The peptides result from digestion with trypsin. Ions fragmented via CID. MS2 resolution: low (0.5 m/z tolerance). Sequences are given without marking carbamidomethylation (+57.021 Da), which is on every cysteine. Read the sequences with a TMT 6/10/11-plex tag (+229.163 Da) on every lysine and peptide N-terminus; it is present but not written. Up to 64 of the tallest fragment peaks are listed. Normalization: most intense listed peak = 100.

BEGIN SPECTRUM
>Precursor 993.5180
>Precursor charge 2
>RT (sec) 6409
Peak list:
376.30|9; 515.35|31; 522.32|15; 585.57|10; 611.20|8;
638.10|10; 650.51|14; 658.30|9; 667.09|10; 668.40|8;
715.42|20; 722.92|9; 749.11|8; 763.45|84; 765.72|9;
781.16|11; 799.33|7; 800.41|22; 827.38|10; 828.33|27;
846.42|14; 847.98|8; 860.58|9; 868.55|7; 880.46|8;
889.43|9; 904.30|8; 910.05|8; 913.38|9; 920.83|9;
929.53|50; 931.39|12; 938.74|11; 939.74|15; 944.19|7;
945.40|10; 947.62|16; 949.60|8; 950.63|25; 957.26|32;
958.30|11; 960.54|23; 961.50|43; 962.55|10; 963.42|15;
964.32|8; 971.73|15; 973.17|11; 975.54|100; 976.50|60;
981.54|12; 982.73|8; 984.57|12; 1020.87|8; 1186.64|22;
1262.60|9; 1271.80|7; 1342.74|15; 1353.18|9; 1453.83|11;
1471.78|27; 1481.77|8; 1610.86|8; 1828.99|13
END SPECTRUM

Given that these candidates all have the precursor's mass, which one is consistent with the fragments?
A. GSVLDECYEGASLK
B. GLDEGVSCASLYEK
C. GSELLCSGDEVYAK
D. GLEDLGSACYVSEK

GLDEGVSCASLYEK, labeled B. The counts of b and y ions that match are 2 for A, 12 for B, 4 for C and 4 for D.

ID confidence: 99%
Interpreted peaks: {"763.45": "y4-18", "515.35": "b3", "1471.78": "y11", "1186.64": "y8", "800.41": "b6", "1342.74": "y10", "939.74": "y6", "650.51": "y3-18", "984.57": "p-18^2", "1453.83": "y11-18 or a12", "376.30": "y1", "1481.77": "b12", "1610.86": "b13", "668.40": "y3", "868.55": "y5"}